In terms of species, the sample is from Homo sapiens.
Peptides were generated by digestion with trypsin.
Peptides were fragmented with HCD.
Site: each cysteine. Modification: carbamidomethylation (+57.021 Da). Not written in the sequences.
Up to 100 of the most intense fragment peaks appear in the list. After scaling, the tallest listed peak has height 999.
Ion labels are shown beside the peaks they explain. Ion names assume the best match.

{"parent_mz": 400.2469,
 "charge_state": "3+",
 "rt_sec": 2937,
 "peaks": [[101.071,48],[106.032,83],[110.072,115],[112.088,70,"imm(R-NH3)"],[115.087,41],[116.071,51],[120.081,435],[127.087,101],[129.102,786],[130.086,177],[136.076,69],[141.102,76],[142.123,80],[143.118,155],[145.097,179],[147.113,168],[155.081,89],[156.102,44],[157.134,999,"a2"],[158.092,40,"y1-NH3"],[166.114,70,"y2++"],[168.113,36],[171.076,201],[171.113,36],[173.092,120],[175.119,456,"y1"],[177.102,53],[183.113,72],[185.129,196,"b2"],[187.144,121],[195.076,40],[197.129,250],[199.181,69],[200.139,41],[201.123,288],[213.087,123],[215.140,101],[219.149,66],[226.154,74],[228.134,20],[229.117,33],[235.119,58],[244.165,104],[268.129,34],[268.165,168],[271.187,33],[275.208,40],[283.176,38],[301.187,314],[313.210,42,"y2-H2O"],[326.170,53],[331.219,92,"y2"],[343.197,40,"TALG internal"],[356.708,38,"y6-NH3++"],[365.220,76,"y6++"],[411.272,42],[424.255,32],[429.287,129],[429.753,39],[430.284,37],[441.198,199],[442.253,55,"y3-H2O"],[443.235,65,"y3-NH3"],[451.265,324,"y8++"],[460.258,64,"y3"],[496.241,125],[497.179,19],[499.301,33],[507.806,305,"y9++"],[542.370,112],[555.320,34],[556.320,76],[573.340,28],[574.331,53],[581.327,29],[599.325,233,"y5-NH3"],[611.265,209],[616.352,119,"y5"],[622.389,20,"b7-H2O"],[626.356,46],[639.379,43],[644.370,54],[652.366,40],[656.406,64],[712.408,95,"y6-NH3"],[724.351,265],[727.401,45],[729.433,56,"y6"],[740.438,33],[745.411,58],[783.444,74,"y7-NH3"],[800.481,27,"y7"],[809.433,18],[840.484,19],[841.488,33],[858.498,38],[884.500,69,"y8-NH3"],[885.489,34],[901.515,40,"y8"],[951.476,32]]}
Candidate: AIITALGVERR (99%)
Mods: none
Calculated monoisotopic mass: 1197.7194 Da
Mass error: -0.4 ppm
Explained intensity: 33%
Cleavages seen: 8 of 10
Taxon: Homo sapiens
Neutral mass: 1197.719 Da
Order not shown by the fragments: A1-I2, G7-V8